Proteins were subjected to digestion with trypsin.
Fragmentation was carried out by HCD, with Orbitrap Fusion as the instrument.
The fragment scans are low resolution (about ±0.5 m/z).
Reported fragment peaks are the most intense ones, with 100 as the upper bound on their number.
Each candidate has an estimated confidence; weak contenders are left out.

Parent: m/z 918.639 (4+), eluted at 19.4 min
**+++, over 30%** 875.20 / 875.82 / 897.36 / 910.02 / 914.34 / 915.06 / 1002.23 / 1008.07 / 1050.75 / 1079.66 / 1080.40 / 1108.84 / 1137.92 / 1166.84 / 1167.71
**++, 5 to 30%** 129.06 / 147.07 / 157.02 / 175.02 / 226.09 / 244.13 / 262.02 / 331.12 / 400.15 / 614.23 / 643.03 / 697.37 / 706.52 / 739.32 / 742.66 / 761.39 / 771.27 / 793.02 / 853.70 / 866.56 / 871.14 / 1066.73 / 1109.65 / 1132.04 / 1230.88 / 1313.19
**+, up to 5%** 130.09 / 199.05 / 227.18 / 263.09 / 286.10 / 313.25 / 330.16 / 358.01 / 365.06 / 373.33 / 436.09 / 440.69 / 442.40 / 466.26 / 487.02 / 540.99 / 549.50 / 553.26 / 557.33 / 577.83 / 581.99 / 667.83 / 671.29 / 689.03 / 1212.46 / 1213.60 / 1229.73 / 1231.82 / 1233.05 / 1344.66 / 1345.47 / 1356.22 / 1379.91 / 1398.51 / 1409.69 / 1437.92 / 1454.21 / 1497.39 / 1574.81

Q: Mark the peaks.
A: 147.07: y1, 466.26: y4, 553.26: y5, 643.03: y11²⁺, 614.23: y16³⁺, 1002.23: y17²⁺, 1066.73: y18²⁺, 1230.88: y21²⁺, 875.20: y22³⁺, 1008.07: y26³⁺, 1050.75: y27³⁺, 1079.66: y28³⁺, 1108.84: y29³⁺, 175.02: b2, 436.09: b5, 1212.46: b12, 706.52: b14²⁺, 129.06: y1-H2O, 157.02: b2-H2O, 331.12: b4-H2O, 244.13: b3-H2O or y2-H2O, 1137.92: y30³⁺ or b31³⁺, 1166.84: y20²⁺ or y31³⁺, 914.34: precursor-H2O⁴⁺, 1213.60: b12 isotope

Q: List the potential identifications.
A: {"SSSSSSQSSHSYKAEEYPEEAEEREESTSGFDK": "99%"}

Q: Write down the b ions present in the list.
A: b2, b5, b12 and b14.

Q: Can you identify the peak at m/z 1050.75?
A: The ion y27³⁺ accounts for m/z 1050.75: the last 27 residues (QSSHSYKAEEYPEEAEEREESTSGFDK), charge 3+.

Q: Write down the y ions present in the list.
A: y1, y4, y5, y11, y16, y17, y18, y21, y22, y26, y27, y28 and y29.

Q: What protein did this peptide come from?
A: Thyroid hormone receptor-associated protein 3 (Thrap3, Q569Z6), residues 776 to 808.